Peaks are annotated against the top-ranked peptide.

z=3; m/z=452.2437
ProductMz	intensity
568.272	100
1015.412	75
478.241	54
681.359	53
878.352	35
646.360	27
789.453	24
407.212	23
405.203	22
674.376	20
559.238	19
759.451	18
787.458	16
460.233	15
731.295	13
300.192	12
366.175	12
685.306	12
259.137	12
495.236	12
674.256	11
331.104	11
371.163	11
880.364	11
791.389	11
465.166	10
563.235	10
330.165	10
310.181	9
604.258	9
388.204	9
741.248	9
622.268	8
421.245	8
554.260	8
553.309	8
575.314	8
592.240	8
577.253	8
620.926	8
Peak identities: 405.203 y(3)+ +ETR, 568.272 y(4)+ +Y, 681.359 y(5)+ +I, 478.241 b(4)+, 787.458 b(7)+ +PVI, 259.137 y(2)-NH3+, 460.233 b(4)-H2O+, 759.451 a(7)+
Leading candidate: SYRAPVIYETR - highly likely, 90%
Calculated monoisotopic mass: 1353.7041 Da
Error: +3.8 ppm
Cleavages seen: 4 of 10
Source protein: DUF3300 domain-containing protein (SAMN05444388_102334, A0A1M5J0N9)
Protein positions: 205-215
Protein's organism: Flavobacterium johnsoniae
Neutral mass: 1353.709 Da
Residues the ladder does not order: S1-A4, P5-V6, E9-R11

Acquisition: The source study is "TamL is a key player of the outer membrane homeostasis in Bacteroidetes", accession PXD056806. The sample under study is from Flavobacterium johnsoniae. The sample: medium: CYE medium. The digest was prepared with trypsin. The experiment used timsTOF Pro as its mass spectrometer.